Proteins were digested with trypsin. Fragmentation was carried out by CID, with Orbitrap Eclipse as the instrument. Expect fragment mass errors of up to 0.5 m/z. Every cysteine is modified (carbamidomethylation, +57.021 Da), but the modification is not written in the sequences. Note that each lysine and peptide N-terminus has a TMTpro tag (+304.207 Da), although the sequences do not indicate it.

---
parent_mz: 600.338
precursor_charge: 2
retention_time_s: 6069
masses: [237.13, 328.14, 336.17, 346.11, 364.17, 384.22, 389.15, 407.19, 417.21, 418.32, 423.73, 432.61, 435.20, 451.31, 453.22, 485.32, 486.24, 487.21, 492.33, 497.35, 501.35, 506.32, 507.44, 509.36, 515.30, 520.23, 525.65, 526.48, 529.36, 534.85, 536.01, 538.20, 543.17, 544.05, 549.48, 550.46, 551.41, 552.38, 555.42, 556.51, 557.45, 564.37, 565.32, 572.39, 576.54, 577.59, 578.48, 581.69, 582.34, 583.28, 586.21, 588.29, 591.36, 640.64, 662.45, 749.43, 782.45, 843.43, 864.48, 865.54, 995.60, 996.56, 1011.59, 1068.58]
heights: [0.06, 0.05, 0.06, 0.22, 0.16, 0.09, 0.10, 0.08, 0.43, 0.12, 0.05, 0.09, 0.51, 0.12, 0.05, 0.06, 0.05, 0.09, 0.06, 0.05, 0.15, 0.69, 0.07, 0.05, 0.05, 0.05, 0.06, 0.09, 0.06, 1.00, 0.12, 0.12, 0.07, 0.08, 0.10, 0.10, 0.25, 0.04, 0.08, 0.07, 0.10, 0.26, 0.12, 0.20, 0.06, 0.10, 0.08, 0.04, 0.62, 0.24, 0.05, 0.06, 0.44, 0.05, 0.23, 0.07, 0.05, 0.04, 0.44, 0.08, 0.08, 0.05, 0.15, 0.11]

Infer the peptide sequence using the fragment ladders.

The neutral mass of the precursor (m/z 600.338, 2+) is 1198.661 Da.

y ladder from the C-terminus, baseline water + proton = 19.018:
y ion 336.17: +317.15 = a gap (could be M + W, in either order)
y ion 451.31: +115.14 = D
y ion 538.20: +86.89 = S
y ion 782.45: +244.25 = a gap (could be D + E, or F + P, or L/I + M, or M(+15.99) + P, in either order)
Remaining mass between the last y ion and MH+: 417.22 = L/I with the terminal +304.21

Series: b; read from: N-terminus; start: a proton (1.007):
b1 418.32: +417.31 = L/I with the terminal +304.21
b2 549.48: +131.16 = M
b3 662.45: +112.97 = L/I
b4 749.43: +86.98 = S
b5 864.48: +115.05 = D
b6 1011.59: +147.11 = F
b7 1068.58: +56.99 = G
Between the last b ion and the whole peptide (MH+ - H2O): 113.08 = L/I

The spectrum matches IMISDFGL, whose calculated mass is 1198.659 Da. Caveat: nothing in these steps tells L from I.

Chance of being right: 0.99
Peak identities:
  336.17 y3
  418.32 b1
  451.31 y4
  520.23 y5-H2O
  538.20 y5
  549.48 b2
  591.36 parent-H2O^2+
  662.45 b3
  749.43 b4
  782.45 y7
  864.48 b5
  865.54 b5 13C
  1011.59 b6
  1068.58 b7